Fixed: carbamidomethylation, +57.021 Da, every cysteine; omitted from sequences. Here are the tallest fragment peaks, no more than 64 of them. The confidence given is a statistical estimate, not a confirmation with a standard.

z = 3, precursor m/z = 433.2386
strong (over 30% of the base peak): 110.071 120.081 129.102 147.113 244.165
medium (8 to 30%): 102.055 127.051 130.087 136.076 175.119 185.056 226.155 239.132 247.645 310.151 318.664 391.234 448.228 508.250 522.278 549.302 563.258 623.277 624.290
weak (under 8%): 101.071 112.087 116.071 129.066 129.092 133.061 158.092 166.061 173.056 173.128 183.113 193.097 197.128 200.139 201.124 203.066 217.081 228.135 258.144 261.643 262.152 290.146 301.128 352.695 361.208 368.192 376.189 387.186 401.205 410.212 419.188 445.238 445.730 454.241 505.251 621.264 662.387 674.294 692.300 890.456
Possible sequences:
#1 KQQHNLSAFPK | near certain
PTMs: none | Elemental formula: C58H92N18O16 | Precursor error: +0.1 ppm | Bonds covered: 6 of 10 | Order taken from the database: K1-H4, S7-A8
Peak labels: 101.071 imm(Q) | 110.071 imm(H) | 120.081 b2-18^2+ | 129.102 y1-18 | 130.087 y1-17 | 147.113 y1 | 173.128 internal LS-28 | 183.113 internal LS-18 | 200.139 internal NL-28 | 201.124 internal LS | 226.155 y2-18 | 228.135 internal NL | 244.165 y2 | 261.643 b4^2+ | 310.151 b5-17^2+ | 318.664 b5^2+ | 368.192 b3-17 | 391.234 y3 | 410.212 b7-17^2+ | 445.730 b8-17^2+ | 454.241 b8^2+ | 505.251 b4-17 | 522.278 b4 | 549.302 y5 | 662.387 y6 | 890.456 b8-17

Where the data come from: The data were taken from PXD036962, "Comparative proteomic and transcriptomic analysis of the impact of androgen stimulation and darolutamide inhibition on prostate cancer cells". Organism(s): Homo sapiens. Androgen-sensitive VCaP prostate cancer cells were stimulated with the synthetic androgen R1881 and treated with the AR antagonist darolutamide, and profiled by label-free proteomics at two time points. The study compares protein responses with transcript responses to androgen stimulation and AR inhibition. Sample conditions: strain: VCaP; material: prostate cancer cell line. Proteolysis was carried out with trypsin. The mass spectrometer used was Q Exactive Plus, with HCD as the fragmentation method.